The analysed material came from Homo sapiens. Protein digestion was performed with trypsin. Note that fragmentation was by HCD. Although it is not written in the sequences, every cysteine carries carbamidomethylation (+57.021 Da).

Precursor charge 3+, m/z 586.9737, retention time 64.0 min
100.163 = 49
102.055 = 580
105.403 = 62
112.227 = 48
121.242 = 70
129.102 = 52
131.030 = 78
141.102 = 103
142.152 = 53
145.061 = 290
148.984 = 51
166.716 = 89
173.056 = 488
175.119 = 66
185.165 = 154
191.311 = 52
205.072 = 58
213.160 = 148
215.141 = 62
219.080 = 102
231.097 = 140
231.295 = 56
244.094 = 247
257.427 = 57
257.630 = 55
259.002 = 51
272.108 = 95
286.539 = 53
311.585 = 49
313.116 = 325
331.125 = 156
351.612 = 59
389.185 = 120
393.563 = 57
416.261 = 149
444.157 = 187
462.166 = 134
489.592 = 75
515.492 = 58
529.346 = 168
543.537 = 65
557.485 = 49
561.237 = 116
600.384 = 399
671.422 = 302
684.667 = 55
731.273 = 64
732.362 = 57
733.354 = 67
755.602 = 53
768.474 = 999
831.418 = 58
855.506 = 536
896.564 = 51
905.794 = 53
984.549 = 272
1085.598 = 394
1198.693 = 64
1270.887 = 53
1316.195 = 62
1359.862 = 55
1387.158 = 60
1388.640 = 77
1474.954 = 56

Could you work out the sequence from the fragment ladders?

The precursor ion (m/z 586.9737, charge 3+) has a neutral mass of 1757.899 Da.

Stepping through the y ions from the C-terminus, beginning from water plus a proton (19.018):
y1 175.119: +156.101 = R
y3 416.261: +241.142 = possibly L/I + Q (order not shown)
y4 529.346: +113.085 = L/I
y5 600.384: +71.038 = A
y6 671.422: +71.038 = A
y7 768.474: +97.052 = P
y8 855.506: +87.032 = S
y9 984.549: +129.043 = E
y10 1085.598: +101.049 = T
MH+ - last y ion: 673.31 = a gap that this step does not resolve

Here is the b series, read from the N-terminus and starting from a proton (1.007):
b? 173.056: +172.049 = possibly D + G (order not shown)
b? 244.094: +71.038 = A
b? 331.125: +87.031 = S
b? 462.166: +131.041 = M
b? 561.237: +99.071 = V

b 561.237 plus y 1085.598 differs from the neutral mass plus two protons by 113.08 = L/I

Combined: (172.049 Da)ASMVLTESPAAL(241.142 Da)R. These steps give only the mass of each gap. Leu and Ile weigh the same, so both are written L.

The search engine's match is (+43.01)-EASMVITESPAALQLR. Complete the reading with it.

The gap of 172.049 is (+43.01)-E, calculated 172.048.
The gap of 241.142 is QL, calculated 241.143.
Whole peptide: calculated 1757.898 Da, measured 1757.899.

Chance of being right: 99%
Matched peaks: 102.055 imm. E; 145.061 a1; 173.056 b1; 175.119 y1; 185.165 int. VI-CO; 213.160 int. VI; 215.141 int. IT; 219.080 int. SM; 231.097 int. TE; 244.094 b2; 313.116 b3-H2O; 331.125 b3; 389.185 int. ASMV; 416.261 y3; 444.157 b4-H2O; 462.166 b4; 529.346 y4; 561.237 b5; 600.384 y5; 671.422 y6; 768.474 y7; 855.506 y8; 984.549 y9; 1085.598 y10